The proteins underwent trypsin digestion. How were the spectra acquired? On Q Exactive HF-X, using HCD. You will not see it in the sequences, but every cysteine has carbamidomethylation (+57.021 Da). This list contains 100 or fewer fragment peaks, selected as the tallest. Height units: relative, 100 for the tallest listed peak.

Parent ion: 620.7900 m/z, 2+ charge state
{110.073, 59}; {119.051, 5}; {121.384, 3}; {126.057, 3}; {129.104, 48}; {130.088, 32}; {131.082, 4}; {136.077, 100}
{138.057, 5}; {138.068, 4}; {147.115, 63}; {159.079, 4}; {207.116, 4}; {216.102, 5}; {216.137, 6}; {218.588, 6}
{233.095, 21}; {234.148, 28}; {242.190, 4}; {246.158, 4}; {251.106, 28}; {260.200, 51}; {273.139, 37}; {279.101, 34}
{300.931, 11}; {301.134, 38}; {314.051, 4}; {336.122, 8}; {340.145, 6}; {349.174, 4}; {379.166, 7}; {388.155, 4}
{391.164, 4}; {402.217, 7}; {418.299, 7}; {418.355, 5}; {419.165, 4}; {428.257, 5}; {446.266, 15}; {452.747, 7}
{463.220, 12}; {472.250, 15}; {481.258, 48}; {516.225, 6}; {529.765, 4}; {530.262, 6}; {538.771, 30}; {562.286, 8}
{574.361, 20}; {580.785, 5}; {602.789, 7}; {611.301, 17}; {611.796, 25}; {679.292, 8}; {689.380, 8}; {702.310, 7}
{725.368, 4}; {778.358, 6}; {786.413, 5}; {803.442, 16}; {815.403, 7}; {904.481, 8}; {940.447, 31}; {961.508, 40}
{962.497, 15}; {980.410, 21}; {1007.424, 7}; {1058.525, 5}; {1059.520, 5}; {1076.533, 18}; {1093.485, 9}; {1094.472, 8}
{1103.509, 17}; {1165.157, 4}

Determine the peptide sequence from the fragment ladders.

Precursor: m/z 620.7900; charge: 2+; neutral mass: 1239.565 Da.

y ions, from the C-terminus, starting at water plus a proton (19.018):
y1 147.115: +128.097 = K
y2 234.148: +87.033 = S
y3 349.174: +115.026 = D
y4 463.220: +114.046 = N
y5 562.286: +99.066 = V
y? 940.447: +378.161 = residues not identified by this step
y? 1103.509: +163.062 = Y
Subtracting the last y ion from MH+: 137.06 = H

Take a proton (1.007) as the start and read the b series from the N-terminus:
b2 301.134: +300.127 = a gap that may be H + Y, or N + W (this step gives no order)
b4 516.225: +215.091 = a gap that may be N + T, or Q + S (this step gives no order)
b5 679.292: +163.067 = Y
b6 778.358: +99.066 = V
b8 1007.424: +229.066 = a gap that may be D + N (this step gives no order)
b9 1094.472: +87.048 = S
Last b ion to whole peptide (MH+, less water): 128.09 = K

That gives HY<215.091>YVNDSK; these steps do not settle the rest.

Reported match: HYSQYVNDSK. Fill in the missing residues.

SQ accounts for the 215.091 gap (calc. 215.091).
The whole peptide comes to 1239.552 Da, against 1239.565 measured.

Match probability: 0.99
Identified fragments:
| m/z | ion |
|---|---|
| 110.073 | Imm-H |
| 129.104 | y1-H2O |
| 130.088 | y1-NH3 |
| 136.077 | Imm-Y |
| 147.115 | y1 |
| 216.102 | internal SQ |
| 216.137 | y2-H2O |
| 233.095 | internal YS-H2O |
| 234.148 | y2 |
| 251.106 | internal YS |
| 273.139 | a2 |
| 301.134 | b2 |
| 340.145 | b5²⁺ |
| 349.174 | y3 |
| 379.166 | internal YSQ |
| 463.220 | y4 |
| 516.225 | b4 |
| 562.286 | y5 |
| 679.292 | b5 |
| 778.358 | b6 |
| 940.447 | y8 |
| 1007.424 | b8 |
| 1094.472 | b9 |
| 1103.509 | y9 |
Further peaks fit a co-eluting peptide: YDGTNDKGELK (2+), giving y2 260.200, b2 279.101, b3 336.122, y4 446.266, y5 574.361, y8 904.481, y9 961.508, b9 980.410, y10 1076.533, b10 1093.485